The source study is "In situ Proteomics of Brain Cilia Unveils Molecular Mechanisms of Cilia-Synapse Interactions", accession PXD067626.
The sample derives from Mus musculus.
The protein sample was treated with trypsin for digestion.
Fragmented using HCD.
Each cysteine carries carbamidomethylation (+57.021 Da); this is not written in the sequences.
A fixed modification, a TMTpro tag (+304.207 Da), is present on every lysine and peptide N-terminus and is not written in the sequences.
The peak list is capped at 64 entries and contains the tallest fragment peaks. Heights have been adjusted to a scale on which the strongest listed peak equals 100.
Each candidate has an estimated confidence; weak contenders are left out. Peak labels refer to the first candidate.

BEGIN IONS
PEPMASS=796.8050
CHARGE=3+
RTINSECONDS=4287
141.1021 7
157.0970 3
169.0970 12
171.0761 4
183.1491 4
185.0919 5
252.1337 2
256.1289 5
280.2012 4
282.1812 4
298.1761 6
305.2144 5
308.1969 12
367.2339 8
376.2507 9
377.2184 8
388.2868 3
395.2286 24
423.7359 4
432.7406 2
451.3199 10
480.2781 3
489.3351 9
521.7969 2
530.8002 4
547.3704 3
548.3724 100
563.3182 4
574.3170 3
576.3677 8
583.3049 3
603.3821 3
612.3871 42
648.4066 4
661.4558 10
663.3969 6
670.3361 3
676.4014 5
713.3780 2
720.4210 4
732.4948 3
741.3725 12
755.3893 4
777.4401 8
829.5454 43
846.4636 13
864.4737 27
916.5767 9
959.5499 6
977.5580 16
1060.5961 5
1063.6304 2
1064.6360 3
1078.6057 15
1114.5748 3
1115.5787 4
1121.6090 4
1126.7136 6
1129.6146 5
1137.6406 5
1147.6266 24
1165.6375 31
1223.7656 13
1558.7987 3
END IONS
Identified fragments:
451.3199 → y1
548.3724 → y2
661.4558 → y3
732.4948 → y4
829.5454 → y5
916.5767 → y6
1126.7136 → y8
1223.7656 → y9
612.3871 → y9 2+
376.2507 → b1
489.3351 → b2
576.3677 → b3
663.3969 → b4
720.4210 → b5
777.4401 → b6
864.4737 → b7
977.5580 → b8
1078.6057 → b9
1165.6375 → b10
603.3821 → y9-H2O 2+
846.4636 → b7-H2O
959.5499 → b8-H2O
1060.5961 → b9-H2O
1147.6266 → b10-H2O
1137.6406 → a10
141.1021 → int PA-CO
157.0970 → int SP-CO
169.0970 → int PA
185.0919 → int SP
256.1289 → int SPA
282.1812 → int PAL
298.1761 → int PLS
308.1969 → int PPL
395.2286 → int SPPL
563.3182 → int PPLSPA
305.2144 → tag ion
Match: ALSSGGSITSPPLSPALPK - 0.99
Theoretical neutral mass: 2387.3921 Da
Intensity explained: 82%
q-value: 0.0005
Protein match: GRB10-interacting GYF protein 2 (Gigyf2, Q6Y7W8)
Observed mass: 2387.393 Da